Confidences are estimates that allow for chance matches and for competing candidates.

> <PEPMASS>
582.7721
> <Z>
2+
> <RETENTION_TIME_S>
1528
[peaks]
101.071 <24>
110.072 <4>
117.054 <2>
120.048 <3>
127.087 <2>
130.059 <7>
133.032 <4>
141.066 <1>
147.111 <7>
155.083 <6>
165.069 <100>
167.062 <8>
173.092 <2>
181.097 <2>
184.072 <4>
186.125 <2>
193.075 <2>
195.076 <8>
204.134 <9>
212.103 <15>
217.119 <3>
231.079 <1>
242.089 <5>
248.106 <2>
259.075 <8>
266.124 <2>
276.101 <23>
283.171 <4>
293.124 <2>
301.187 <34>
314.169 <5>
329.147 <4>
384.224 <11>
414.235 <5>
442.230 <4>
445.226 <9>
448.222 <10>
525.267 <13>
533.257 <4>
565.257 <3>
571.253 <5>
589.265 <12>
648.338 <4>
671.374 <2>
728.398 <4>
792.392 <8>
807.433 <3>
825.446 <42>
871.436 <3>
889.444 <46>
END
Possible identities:
* M[Oxidation]QPGSSIM[Oxidation]PGK - 99%
Chemical formula: C47H81N13O17S2; Matched intensity: 58%; Bond coverage: 7 of 10; Protein: Aspartate ammonia-lyase (aspA, A0A5T2CP69)
Annotated peaks:
y9	889.444
y9-CH4SO	825.446
y3	301.187
immonium Q	101.071
b2	276.101
b2-CH4SO	212.103
int. PGSSIM[Oxidation]	589.265
y4-CH4SO	384.224
y4	448.222
y9 2+	445.226
y2	204.134
b2-NH3	259.075
y8	792.392
y1	147.111
y8-CH4SO	728.398
y6	648.338
int. PGSSI	442.230
int. PGSS	329.147
a1	120.048
y9-H2O	871.436
y7-CH4SO	671.374
a2	248.106
y2-H2O	186.125

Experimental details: Sampled organism(s): Campylobacter jejuni subsp. jejuni 81116. Experimental condition: strain: 81116; genome: CP000814; material: cells; extract: periplasmic proteins (osmotic shock, TCA precipitation); medium: BHI with 5% fetal bovine serum; time: 16-18 h; setting: microaerobic, 37 °C. enzyme=trypsin. For these measurements the instrument was Q Exactive.